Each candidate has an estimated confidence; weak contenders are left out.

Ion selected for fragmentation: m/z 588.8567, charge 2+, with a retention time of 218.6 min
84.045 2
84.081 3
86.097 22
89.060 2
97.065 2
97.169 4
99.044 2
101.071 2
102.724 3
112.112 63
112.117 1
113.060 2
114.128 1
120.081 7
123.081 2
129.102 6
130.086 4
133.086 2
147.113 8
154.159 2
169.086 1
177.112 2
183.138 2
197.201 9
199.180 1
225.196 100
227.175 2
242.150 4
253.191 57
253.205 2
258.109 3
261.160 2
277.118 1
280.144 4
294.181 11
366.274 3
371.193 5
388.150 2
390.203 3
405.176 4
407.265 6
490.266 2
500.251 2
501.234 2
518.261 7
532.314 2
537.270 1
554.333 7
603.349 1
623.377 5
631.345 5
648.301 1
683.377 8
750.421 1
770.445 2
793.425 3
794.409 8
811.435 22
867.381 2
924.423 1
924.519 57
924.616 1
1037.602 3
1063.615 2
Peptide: (+26)-ILIQEFLFK
Probability correct: 75%
Precursor neutral mass: 1175.699 Da
Peaks accounted for: 147.113: y1 | 294.181: y2 | 407.265: y3 | 554.333: y4 | 683.377: y5 | 811.435: y6 | 924.519: y7 | 1037.602: y8 | 253.191: b2 | 366.274: b3 | 623.377: b5 | 770.445: b6 | 129.102: y1-18 | 130.086: y1-17 | 793.425: y6-18 | 794.409: y6-17 | 112.112: a1 | 225.196: a2 | 199.180: int LI-28 | 227.175: int LI | 242.150: int IQ | 258.109: int QE | 261.160: int FL | 277.118: int EF | 371.193: int IQE | 390.203: int EFL | 405.176: int QEF | 518.261: int IQEF | 537.270: int EFLF | 84.045: Imm-E-18 | 84.081: Imm-K-17 | 86.097: Imm-L/I | 101.071: Imm-Q | 120.081: Imm-F

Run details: This sample is of Drosophila melanogaster origin. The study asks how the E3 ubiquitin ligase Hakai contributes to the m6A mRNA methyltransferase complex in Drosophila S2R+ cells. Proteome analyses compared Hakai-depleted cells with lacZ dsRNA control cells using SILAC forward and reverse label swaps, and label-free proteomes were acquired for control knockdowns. Proteolysis: trypsin. MS2 spectra: HCD, acquired on Q Exactive Plus.